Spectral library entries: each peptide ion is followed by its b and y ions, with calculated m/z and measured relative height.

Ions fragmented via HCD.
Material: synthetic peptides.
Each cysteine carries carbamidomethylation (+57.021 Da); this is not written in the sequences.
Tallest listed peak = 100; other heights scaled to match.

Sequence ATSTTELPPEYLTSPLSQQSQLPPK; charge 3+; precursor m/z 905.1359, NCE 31
147.113: 46 y1
171.113: 7 y3++
173.092: 7 b2
244.166: 32 y2
260.124: 7 b3
341.218: 100 y3
399.229: 4 y7++
454.302: 3 y4
462.219: 4 b5
563.317: 1 y10++
582.361: 1 y5
591.262: 9 b6
611.843: 13 y11++
655.359: 4 y12++
669.393: 7 y6
704.346: 19 b7
762.425: 3 y14++
797.452: 4 y7
898.452: 1 b9
925.510: 2 y8
1005.531: 23 y18++
1012.542: 6 y9
1027.494: 3 b10
1125.626: 3 y10
1190.558: 3 b11
1222.679: 10 y11
1303.642: 2 b12
1309.711: 5 y12
1410.759: 10 y13

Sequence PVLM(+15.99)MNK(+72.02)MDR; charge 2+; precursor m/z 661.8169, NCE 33
175.119: 65 y1
197.128: 100 b2
290.146: 9 y2
310.213: 25 b3
421.186: 8 y3
457.248: 11 b4
507.214: 4 y7++
563.756: 5 y8++
621.302: 11 y4
735.345: 32 y5
866.386: 75 y6
1013.421: 39 y7
1126.505: 62 y8
1225.574: 16 y9

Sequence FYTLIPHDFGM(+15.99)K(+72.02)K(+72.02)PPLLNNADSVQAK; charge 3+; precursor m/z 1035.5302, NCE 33
147.113: 10 y1
218.150: 15 y2
311.139: 14 b2
346.208: 9 y3
412.187: 18 b3
525.271: 7 b4
532.309: 11 y5
635.344: 18 y12++
647.336: 5 y6
683.870: 69 y13++
832.416: 8 y8
946.459: 20 y9
1059.543: 15 y10
1059.549: 15 y18++
1269.680: 27 y12
1338.619: 10 b11
1366.733: 100 y13
1538.735: 11 b12
1738.851: 11 b13

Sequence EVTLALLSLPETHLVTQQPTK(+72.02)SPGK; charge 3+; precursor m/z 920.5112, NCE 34
147.113: 72 y1
204.134: 64 y2
229.118: 62 b2
301.187: 100 y3
330.166: 38 b3
388.219: 36 y4
514.287: 30 b5
786.436: 61 y7
910.481: 35 y16++
1143.600: 23 y10

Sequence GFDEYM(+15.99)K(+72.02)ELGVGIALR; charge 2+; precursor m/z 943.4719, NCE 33
175.119: 100 y1
205.097: 15 b2
288.203: 34 y2
320.124: 15 b3
359.240: 48 y3
529.346: 50 y5
628.414: 12 y6
685.436: 65 y7
764.355: 11 b13++
798.520: 44 y8
927.562: 42 y9
1127.678: 33 y10

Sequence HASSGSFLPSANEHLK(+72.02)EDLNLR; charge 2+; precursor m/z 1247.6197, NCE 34
175.119: 29 y1
209.103: 52 b2
288.203: 15 y2
296.135: 16 b3
515.330: 71 y4
527.221: 11 b6
674.289: 28 b7
787.373: 56 b8
854.437: 19 y14++
959.516: 28 y7
1072.600: 15 y8
1209.659: 25 y9
1610.813: 14 y13
1707.866: 100 y14
1820.950: 13 y15

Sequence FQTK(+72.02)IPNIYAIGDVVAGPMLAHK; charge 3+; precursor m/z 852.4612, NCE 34
147.113: 11 y1
276.134: 45 b2
284.172: 36 y2
355.209: 26 y3
377.182: 10 b3
451.243: 7 b7++
468.293: 14 y4
507.785: 20 b8++
569.308: 2 y11++
577.298: 27 b4
589.316: 9 b9++
624.835: 5 b10++
690.382: 44 b5
696.386: 29 y6
753.408: 88 y7
824.445: 84 y8
901.478: 31 b7
923.513: 64 y9
930.499: 4 b17++
933.501: 13 y18++
1014.562: 37 b8
1022.582: 28 y10
1137.609: 25 y11
1177.625: 10 b9
1194.630: 100 y12
1248.662: 16 b10
1307.714: 48 y13
1378.751: 30 y14
1541.814: 23 y15
1654.899: 5 y16
1865.994: 9 y18

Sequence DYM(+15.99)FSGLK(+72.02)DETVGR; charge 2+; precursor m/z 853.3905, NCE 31
175.119: 100 y1
232.140: 53 y2
279.098: 21 b2
331.209: 21 y3
426.133: 52 b3
523.777: 2 y9++
561.299: 25 y5
567.293: 13 y10++
573.201: 10 b4
640.828: 3 y11++
660.233: 4 b5
676.326: 30 y6
714.345: 13 y12++
717.255: 7 b6
876.442: 47 y7
989.526: 31 y8
1030.455: 2 b8
1046.548: 77 y9
1133.580: 56 y10
1280.648: 59 y11

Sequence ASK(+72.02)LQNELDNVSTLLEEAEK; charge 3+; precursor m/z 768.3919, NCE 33
147.113: 41 y1
159.076: 10 b2
276.155: 13 y2
347.193: 13 y3
359.193: 38 b3
472.277: 18 b4
476.235: 22 y4
600.335: 11 b5
605.278: 31 y5
718.362: 47 y6
831.446: 32 y7
843.421: 18 b7
932.494: 30 y8
1019.526: 100 y9
1118.594: 28 y10
1185.575: 11 b10
1232.637: 13 y11

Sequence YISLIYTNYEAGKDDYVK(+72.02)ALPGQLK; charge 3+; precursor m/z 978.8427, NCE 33
147.113: 19 y1
260.197: 8 y2
277.155: 34 b2
364.187: 26 b3
388.255: 4 y3
445.277: 13 y4
477.271: 16 b4
542.330: 100 y5
655.414: 17 y6
726.451: 17 y7
902.478: 5 y16++
926.567: 21 y8
1091.555: 5 y19++
1173.087: 5 y20++
1229.629: 6 y21++
1418.753: 5 y12
1603.869: 5 y14
1674.906: 6 y15

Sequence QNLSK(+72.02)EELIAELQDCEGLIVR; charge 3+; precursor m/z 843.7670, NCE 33
137.597: 2 y2++
175.119: 66 y1
243.109: 16 b2
274.187: 54 y2
356.193: 17 b3
386.695: 7 b6++
387.271: 62 y3
443.225: 9 b4
451.217: 25 b7++
500.355: 16 y4
507.759: 41 b8++
557.377: 91 y5
564.301: 20 b9++
599.819: 5 b10++
643.341: 15 b5
686.420: 42 y6
772.384: 25 b6
901.426: 94 b7
1014.510: 100 b8
1044.038: 50 y17++
1127.594: 18 b9
1198.631: 13 b10
1327.674: 12 b11

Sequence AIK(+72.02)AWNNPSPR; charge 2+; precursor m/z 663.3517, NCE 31
175.119: 22 y1
185.128: 6 b2
272.172: 19 y2
359.204: 3 y3
385.245: 25 b3
435.714: 3 y7++
456.257: 34 y4
570.299: 15 y5
571.291: 13 y9++
627.833: 2 y10++
642.361: 4 b5
684.342: 19 y6
870.422: 60 y7
941.459: 100 y8
1141.575: 34 y9

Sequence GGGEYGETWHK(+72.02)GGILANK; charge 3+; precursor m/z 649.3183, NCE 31
115.050: 49 b2
131.081: 3 y2++
147.113: 48 y1
172.072: 47 b3
301.114: 55 b4
332.193: 24 y3
436.764: 2 y8++
445.277: 20 y4
464.178: 7 b5
505.293: 35 y9++
558.361: 2 y5
598.333: 9 y10++
615.382: 4 y6
648.857: 64 y11++
672.404: 28 y7
713.378: 16 y12++
741.889: 100 y13++
751.289: 1 b8
751.339: 3 b14++
823.420: 68 y14++
872.520: 16 y8
887.942: 4 y15++
916.452: 8 y16++
1009.579: 25 y9
1195.658: 5 y10
1296.706: 4 y11
1425.749: 1 y12

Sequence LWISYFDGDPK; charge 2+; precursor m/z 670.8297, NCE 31
147.113: 11 y1
244.166: 94 y2
300.171: 100 b2
359.193: 6 y3
413.255: 3 b3
416.214: 17 y4
464.706: 1 y8++
500.287: 3 b4
521.248: 1 y9++
531.241: 10 y5
678.309: 15 y6
810.419: 1 b6
841.373: 11 y7
928.405: 33 y8
982.467: 1 b8
1041.489: 22 y9
1227.568: 13 y10